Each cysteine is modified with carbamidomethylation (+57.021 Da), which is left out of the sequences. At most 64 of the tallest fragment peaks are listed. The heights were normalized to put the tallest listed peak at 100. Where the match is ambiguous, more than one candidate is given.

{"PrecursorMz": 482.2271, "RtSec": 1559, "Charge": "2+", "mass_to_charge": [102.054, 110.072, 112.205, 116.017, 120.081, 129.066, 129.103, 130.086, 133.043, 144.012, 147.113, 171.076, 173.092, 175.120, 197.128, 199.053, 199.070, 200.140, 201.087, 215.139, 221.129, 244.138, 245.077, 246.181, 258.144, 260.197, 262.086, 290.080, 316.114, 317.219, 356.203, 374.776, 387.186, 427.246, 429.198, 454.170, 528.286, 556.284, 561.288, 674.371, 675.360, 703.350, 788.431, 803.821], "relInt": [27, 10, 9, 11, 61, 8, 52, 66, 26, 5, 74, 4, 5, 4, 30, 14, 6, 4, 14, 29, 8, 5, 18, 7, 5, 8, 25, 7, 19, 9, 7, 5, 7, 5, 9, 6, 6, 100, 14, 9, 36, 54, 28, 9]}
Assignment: CELDEAVK
Conf.: 99%
Other candidates: nothing close
Mods: only the fixed ones
Elemental formula: C39H66N10O16S
Calculated monoisotopic mass: 962.4379 Da
Intensity explained: 40%
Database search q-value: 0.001
Source protein: Glycine dehydrogenase subunit 1 (gcvP1, S5ZVJ8)
Position in protein: 418-425
Observed mass: 962.440 Da
Residues whose order the peaks leave open: C1-E2, D4-E5
Assignments: y1 = 147.113, y2 = 246.181, y3 = 317.219, y5 = 561.288, y6 = 674.371, b2 = 290.080, y1-H2O = 129.103, y1-NH3 = 130.086, a1 = 133.043, a2 = 262.086, internal-DEA = 316.114, internal-LDEA = 429.198, E immonium = 102.054

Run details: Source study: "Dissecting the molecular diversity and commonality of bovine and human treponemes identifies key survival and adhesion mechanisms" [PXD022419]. Recorded for this sample: organism: Treponema pedis; material: cell pellet. Digest: trypsin. The instrument was Q Exactive.